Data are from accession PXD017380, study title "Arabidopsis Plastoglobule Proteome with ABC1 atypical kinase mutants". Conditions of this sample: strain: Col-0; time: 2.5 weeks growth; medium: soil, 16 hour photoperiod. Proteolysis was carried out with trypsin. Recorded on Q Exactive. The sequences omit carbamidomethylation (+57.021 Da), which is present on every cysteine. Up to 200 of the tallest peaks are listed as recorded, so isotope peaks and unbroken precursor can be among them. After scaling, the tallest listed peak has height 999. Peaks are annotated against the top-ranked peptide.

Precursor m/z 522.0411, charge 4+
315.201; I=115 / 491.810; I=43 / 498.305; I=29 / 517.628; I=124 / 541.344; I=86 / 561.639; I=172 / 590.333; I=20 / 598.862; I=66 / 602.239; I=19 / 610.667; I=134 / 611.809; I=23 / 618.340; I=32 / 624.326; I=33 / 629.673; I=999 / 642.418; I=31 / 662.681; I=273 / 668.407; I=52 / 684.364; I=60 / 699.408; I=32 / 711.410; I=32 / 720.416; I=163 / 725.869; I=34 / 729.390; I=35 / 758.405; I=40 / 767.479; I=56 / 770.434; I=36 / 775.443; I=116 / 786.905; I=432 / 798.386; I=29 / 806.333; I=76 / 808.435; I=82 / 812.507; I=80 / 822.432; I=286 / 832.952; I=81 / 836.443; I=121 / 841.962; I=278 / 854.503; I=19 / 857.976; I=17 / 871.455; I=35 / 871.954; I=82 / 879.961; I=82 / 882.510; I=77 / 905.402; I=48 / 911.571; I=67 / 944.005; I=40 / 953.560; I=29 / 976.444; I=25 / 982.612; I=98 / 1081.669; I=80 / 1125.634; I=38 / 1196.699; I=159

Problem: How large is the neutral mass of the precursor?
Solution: From (m/z − 1.00728) × 4 we get 2084.135 Da.

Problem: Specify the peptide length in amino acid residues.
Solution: The peptide has 19 residues.

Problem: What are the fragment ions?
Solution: 315.20 y3 | 491.81 y9++ | 498.31 internal LRID | 541.34 y10++ | 561.64 y15+++ | 590.33 y11-NH3++ | 598.86 y11++ | 610.67 y16+++ | 629.67 y17+++ | 662.68 y18+++ | 699.41 y6 | 711.41 y13-H2O++ | 720.42 y13++ | 775.44 y14-H2O++ | 812.51 y7 | 832.95 y15-H2O++ | 841.96 y15++ | 911.57 y8 | 944.01 y17++ | 982.61 y9 | 1081.67 y10 | 1196.70 y11

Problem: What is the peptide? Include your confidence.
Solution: VVGFDQDKDVAVLRIDAPK 0.99

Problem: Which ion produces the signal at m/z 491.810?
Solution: Assignment for m/z 491.810: y9++, i.e. the last 9 residues (AVLRIDAPK), charge 2+.

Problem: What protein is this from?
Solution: Protease Do-like 1, chloroplastic (DEGP1, O22609), residues 195 to 213 (not unique: other genes encoding it, 1).

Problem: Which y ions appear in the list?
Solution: y3, y6, y7, y8, y9, y10, y11, y13, y15, y16, y17 and y18.

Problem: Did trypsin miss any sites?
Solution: 2: after K8 and R14.